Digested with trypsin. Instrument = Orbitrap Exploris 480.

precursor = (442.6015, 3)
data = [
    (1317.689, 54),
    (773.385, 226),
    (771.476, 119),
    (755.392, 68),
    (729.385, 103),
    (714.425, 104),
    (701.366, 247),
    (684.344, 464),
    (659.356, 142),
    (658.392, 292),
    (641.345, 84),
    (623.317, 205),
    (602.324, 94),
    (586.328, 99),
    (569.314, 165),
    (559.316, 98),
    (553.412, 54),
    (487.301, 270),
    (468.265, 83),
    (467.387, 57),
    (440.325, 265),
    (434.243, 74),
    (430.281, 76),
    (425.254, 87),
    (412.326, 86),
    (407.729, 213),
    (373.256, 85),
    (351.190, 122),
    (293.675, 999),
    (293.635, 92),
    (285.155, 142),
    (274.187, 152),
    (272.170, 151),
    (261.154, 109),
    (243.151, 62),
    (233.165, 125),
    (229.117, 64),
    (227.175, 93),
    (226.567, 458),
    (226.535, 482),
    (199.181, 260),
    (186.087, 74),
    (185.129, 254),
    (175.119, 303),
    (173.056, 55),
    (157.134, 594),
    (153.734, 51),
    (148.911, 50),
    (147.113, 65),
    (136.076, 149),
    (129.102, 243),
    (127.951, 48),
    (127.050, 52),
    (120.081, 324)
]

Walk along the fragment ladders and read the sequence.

In neutral form, the 3+ precursor at m/z 442.6015 has a mass of 1324.783 Da.

y fragments, read from the C-terminus, starting with one water and one proton (19.018):
y1 175.119: +156.101 = R
y2 274.187: +99.068 = V
y3 373.256: +99.069 = V
y4 430.281: +57.025 = G
y5 487.301: +57.020 = G
y6 602.324: +115.023 = D
y7 659.356: +57.032 = G
y? 773.385: +114.029 = perhaps N, or G + G
Last y ion to whole peptide (MH+): 552.40 = a gap, not read here

Take a proton (1.007) as the start and read the b series from the N-terminus:
b? 440.325: +439.318 = a gap, not read here
b? 553.412: +113.087 = L/I

Together the steps give <439.318>L<114.029>GDGGVVR, with each open stretch written as its mass. Read L as L or I.

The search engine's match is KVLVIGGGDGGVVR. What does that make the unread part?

- KVLV: calculated 439.316, observed 439.318
- GG: calculated 114.043, observed 114.029
Whole peptide: calculated 1324.783 Da, measured 1324.783.

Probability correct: 99%
Marked peaks: 175.119 y1 | 487.301 y5 | 440.325 b4 | 773.385 y9 | 274.187 y2 | 285.155 internal IGGG | 659.356 y7 | 602.324 y6 | 412.326 a4 | 373.256 y3 | 641.345 y7-H2O | 468.265 b11-H2O^2+ | 430.281 y4 | 755.392 y9-H2O | 553.412 b5